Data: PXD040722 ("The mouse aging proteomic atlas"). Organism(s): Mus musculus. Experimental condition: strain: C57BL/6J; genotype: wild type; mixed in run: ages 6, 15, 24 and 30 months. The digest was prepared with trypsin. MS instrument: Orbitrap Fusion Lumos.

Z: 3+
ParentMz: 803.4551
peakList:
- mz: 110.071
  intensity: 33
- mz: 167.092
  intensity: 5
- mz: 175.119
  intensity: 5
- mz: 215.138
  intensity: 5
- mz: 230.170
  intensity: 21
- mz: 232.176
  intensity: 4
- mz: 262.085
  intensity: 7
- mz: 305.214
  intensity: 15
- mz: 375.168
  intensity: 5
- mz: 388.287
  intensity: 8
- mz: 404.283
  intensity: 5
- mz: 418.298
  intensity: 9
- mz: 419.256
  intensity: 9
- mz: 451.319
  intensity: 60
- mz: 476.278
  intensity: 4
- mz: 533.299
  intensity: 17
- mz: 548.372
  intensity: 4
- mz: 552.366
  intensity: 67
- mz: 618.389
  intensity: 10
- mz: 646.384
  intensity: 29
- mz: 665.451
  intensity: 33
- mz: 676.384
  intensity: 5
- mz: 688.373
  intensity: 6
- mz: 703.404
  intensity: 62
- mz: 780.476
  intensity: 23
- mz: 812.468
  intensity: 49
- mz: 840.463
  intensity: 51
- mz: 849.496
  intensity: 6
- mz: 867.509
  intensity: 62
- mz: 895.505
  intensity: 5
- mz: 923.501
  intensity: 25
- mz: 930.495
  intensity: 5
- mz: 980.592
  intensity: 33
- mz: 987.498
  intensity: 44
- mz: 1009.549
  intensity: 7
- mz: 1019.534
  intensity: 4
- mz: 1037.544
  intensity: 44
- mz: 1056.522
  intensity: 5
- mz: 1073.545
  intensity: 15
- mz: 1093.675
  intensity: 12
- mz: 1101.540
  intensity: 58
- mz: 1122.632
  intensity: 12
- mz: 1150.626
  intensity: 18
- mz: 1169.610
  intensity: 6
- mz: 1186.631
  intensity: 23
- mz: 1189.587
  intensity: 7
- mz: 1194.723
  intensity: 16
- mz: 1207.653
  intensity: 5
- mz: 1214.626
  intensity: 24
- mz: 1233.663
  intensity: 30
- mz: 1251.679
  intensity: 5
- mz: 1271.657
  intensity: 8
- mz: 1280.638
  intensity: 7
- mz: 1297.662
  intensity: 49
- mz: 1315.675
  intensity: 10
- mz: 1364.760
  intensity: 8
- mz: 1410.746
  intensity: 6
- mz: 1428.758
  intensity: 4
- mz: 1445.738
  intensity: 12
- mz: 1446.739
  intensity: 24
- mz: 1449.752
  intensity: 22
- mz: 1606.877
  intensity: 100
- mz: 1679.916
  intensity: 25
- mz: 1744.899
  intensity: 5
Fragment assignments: 552.366 [y2+], 703.404 [b5+], 867.509 [y5+], 451.319 [y1+], 1101.540 [b8+], 840.463 [b6+], 812.468 [a6+], 1297.662 [b10-H2O+], 987.498 [b7+], 1037.544 [b8-CH4SO+], 110.071 [Imm-H], 665.451 [y3+], 980.592 [y6+], 646.384 [b4+], 923.501 [b7-CH4SO+], 1214.626 [b9+], 1186.631 [a9+], 780.476 [y4+], 1150.626 [b9-CH4SO+], 533.299 [b3+], 1194.723 [y8+], 305.214 [intact tag], 1073.545 [a8+], 1093.675 [y7+], 618.389 [a4+], 1315.675 [b10+], 419.256 [b1+], 1364.760 [b11-CH4SO+], 262.085 [M(+15.99)N internal], 1410.746 [b11-H2O+], 849.496 [y5-H2O+], 215.138 [IT internal], 1251.679 [b10-CH4SO+], 375.168 [M(+15.99)NI internal], 1428.758 [b11+], 476.278 [b2+]
Candidate sequences:
1. (+304.21)-NGGLGHM(+15.99)NITLLSDITK(+304.21) [almost certain, 99%]
Elemental formula: C92[13C]14H180N24[15N]4O32S | Calculated mass: 2407.3390 Da | Bonds covered: 16 of 16 | Observed mass: 2407.343 Da